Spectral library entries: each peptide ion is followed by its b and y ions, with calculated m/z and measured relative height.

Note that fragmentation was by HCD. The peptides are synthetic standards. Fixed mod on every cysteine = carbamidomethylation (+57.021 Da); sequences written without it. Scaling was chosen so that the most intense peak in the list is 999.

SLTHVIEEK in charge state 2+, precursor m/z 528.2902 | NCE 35
147.1128 776 y1
201.1234 697 b2
276.1554 673 y2
302.1711 100 b3
377.7083 715 y6^2
405.1980 229 y3
428.2322 999 y7^2
439.2299 465 b4
484.7742 136 y8^2
518.2820 538 y4
538.2984 582 b5
617.3505 659 y5
651.3824 257 b6
754.4094 549 y6
780.4250 305 b7
855.4570 780 y7
909.4677 106 b8

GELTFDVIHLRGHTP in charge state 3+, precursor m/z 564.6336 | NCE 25
116.0706 64 y1
187.0713 404 b2
217.1183 35 y2
300.1554 150 b3
340.6956 3 y6^2
401.2031 115 b4
409.2250 37 y7^2
411.1987 9 y4
465.7670 40 y8^2
515.3013 76 y9^2
548.2715 5 b5
567.2997 22 y5
572.8147 194 y10^2
646.3489 609 y11^2
680.3839 21 y6
696.8727 999 y12^2
738.3913 25 b13^2
753.4148 660 y13^2
788.9152 39 b14^2
817.4427 28 y7
930.5268 16 y8

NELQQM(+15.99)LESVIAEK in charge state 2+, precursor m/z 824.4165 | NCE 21
147.1128 135 y1
244.0928 475 b2
276.1554 174 y2
347.1925 616 y3
357.1768 484 b3
460.2766 340 y4
485.2354 249 b4
559.3450 77 y5
582.3025 51 y10^2
613.2940 132 b5
702.8738 999 y12^2
760.3294 125 b6
767.3951 108 y13^2
775.4196 229 y7
873.4135 96 b7
888.5037 229 y8
1002.4561 113 b8
1035.5391 275 y9
1089.4882 36 b9
1163.5977 517 y10
1188.5565 83 b10
1291.6562 409 y11
1301.6406 204 b11
1372.6777 49 b12
1404.7402 111 y12
1501.7203 55 b13

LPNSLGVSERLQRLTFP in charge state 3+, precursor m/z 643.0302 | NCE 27
116.0706 29 y1
211.1441 151 b2
325.1870 32 b3
412.2191 50 b4
515.8115 30 y8^2
525.3031 34 b5
623.8488 94 y10^2
673.3830 60 y11^2
701.8937 640 y12^2
758.4357 258 y13^2
801.9517 433 y14^2
858.9732 999 y15^2
906.5099 19 b16^2
907.4996 464 y16^2

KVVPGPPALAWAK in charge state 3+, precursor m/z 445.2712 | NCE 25
147.1128 19 y1
159.0936 11 immonium W
212.6496 9 b4^2
218.1499 22 y2
228.1707 5 b2
238.1368 3 y4^2
241.1603 9 b5^2
289.6867 72 b6^2
294.6788 11 y5^2
327.2391 71 b3
330.1974 1 y6^2
338.2130 31 b7^2
373.7316 7 b8^2
378.7238 62 y7^2
404.2292 54 y3
424.2918 5 b4
427.2502 204 y8^2
430.2737 1 b9^2
455.7609 4 y9^2
465.7922 2 b10^2
475.2664 97 y4
481.3133 999 b5
504.2873 82 y10^2
553.8215 6 y11^2
578.3661 36 b6
588.3504 110 y5
659.3875 116 y6
746.4559 47 b8
756.4403 678 y7
853.4930 10 y8
859.5400 3 b9
910.5145 10 y9
930.5771 2 b10
1007.5673 1 y10